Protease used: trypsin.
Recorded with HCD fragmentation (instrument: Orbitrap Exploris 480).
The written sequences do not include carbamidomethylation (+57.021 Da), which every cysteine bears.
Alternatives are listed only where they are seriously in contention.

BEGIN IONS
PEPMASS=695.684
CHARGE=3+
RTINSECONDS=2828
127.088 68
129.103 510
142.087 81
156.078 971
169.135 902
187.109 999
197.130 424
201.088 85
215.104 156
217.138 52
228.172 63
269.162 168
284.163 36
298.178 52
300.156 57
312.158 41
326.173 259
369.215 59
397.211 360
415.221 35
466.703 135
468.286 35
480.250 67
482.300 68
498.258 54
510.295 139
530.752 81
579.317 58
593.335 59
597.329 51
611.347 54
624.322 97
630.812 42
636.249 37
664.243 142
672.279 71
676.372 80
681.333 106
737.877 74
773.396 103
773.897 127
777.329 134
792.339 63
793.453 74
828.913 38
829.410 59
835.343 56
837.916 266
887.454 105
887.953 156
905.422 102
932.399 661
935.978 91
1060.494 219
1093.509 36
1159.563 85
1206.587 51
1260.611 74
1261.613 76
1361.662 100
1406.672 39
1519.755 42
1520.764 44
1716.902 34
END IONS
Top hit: DVPVEALTTVKPYCNEIH, 0.99
Formula: C92H145N23O30S; Calculated monoisotopic mass: 2084.0248 Da; Backbone bonds with an ion: 14 of 17; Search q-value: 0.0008; Order not fixed by the main ion series: D1-V2, C14-E16
Peak annotations:
* 156.078 = y1
* 169.135 = internal-VP-CO
* 187.109 = a2
* 197.130 = internal-VP
* 201.088 = internal-EA
* 215.104 = b2
* 228.172 = internal-VK
* 269.162 = y2
* 284.163 = a3
* 300.156 = internal-VEA
* 312.158 = b3
* 326.173 = internal-PVE
* 397.211 = internal-PVEA
* 415.221 = internal-EALT
* 466.703 = y7^2
* 510.295 = internal-PVEAL
* 530.752 = y8^2
* 611.347 = internal-PVEALT
* 624.322 = y16^3
* 630.812 = y10^2
* 664.243 = internal-PYCNE
* 672.279 = y5
* 681.333 = y11^2
* 737.877 = y12^2
* 773.396 = y13^2
* 773.897 = y13^2+i
* 777.329 = internal-PYCNEI
* 828.913 = y14-H2O^2
* 829.410 = y14-NH3^2
* 835.343 = y6
* 837.916 = y14^2
* 887.454 = y15^2
* 887.953 = y15^2+i
* 932.399 = y7
* 935.978 = y16^2
* 1060.494 = y8
* 1159.563 = y9
* 1260.611 = y10
* 1261.613 = y10+i
* 1361.662 = y11